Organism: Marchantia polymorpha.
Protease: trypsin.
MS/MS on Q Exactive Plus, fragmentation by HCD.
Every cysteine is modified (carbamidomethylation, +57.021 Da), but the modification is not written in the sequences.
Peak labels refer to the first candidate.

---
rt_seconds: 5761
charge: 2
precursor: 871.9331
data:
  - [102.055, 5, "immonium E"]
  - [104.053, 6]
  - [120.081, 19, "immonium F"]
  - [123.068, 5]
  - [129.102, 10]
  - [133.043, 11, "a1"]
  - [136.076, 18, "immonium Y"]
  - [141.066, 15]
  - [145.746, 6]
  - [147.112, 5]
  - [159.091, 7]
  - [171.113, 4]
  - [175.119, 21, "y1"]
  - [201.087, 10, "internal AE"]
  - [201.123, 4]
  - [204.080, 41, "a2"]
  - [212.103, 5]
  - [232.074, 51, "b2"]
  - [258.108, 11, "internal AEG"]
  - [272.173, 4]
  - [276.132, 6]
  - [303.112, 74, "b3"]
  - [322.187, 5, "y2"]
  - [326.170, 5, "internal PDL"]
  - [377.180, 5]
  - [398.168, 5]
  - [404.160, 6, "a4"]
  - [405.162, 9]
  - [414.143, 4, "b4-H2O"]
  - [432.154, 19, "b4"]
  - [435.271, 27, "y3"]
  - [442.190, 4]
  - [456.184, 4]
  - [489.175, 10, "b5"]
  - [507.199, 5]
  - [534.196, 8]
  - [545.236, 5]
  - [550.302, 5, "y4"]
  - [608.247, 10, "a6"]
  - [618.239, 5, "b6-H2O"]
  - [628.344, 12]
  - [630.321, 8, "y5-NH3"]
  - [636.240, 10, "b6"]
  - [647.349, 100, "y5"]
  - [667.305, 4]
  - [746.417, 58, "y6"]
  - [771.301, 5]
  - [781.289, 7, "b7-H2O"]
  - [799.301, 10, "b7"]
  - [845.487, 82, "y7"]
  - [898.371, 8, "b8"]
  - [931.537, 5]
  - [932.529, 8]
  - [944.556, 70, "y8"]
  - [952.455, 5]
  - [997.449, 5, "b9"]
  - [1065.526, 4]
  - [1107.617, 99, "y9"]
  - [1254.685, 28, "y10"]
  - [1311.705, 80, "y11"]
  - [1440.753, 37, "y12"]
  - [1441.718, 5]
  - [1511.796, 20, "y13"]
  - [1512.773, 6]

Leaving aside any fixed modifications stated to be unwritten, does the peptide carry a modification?
No, there is none to report.

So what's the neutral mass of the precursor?
Neutral mass = 2 × (m/z − 1.00728) = 1741.852 Da.

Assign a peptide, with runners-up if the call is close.
CAAEGFYVVVPDLFR
Reliability: near certain, 99%

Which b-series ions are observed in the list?
b2, b3, b4, b5, b6, b7, b8 and b9.

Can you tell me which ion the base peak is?
What appears at m/z 647.349 is y5, namely the last 5 residues (PDLFR), charge 1+.